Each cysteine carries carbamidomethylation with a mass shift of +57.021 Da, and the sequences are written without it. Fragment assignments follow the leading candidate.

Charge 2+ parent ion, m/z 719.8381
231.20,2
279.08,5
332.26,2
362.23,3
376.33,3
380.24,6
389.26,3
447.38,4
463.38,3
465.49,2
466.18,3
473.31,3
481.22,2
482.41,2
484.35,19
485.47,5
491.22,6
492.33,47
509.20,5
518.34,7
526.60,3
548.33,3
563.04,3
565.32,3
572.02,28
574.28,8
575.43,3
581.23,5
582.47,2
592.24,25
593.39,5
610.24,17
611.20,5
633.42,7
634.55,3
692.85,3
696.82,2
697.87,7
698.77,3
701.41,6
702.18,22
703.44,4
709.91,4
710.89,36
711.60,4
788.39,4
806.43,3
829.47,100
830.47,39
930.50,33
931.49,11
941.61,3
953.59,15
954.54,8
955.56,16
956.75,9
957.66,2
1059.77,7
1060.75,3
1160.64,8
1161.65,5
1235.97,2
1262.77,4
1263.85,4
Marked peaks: b2 at 279.08; b3-H2O at 362.23; b3 at 380.24; y3 at 389.26; a4 at 481.22; b4-H2O at 491.22; b4 at 509.20; y4 at 518.34; y10-H2O^2+ at 572.02; b5-H2O at 592.24; b5-H2O iso1 at 593.39; b5 at 610.24; b5 iso1 at 611.20; y5 at 633.42; y5 iso1 at 634.55; precursor-H2O^2+ at 710.89; b7-H2O at 788.39; b7 at 806.43; y7 at 829.47; y7 iso1 at 830.47; y8 at 930.50; y8 iso1 at 931.49; y10 at 1160.64; y10 iso1 at 1161.65
Assignment: YDTETPVDETLR (0.99)
Formula: C61H95N15O25 | Theoretical neutral mass: 1437.6624 Da | Bond coverage: 7 of 11 | Protein: Voltage-dependent potassium channel beta subunit (HNR31_002910, A0A7W0BZZ3) | Species: Thermaerobacillus caldiproteolyticus | Measured neutral mass: 1437.662 Da

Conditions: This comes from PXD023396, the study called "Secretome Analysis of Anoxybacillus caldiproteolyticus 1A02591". Sample from Thermaerobacillus caldiproteolyticus. Conditions of this sample: strain: 1A02591; material: culture supernatant (secretome); medium: casein medium (0.3% casein, 0.2% yeast extract, artificial seawater, pH 7.5); time: 12 h growth at 55°C; extract: TCA/acetone precipitated proteins, trypsin digest; genome: JAEILW000000000. Cleavage enzyme: trypsin. MS2 spectra: CID, acquired on LTQ Orbitrap Elite. Fragment m/z values are accurate only to about 0.5.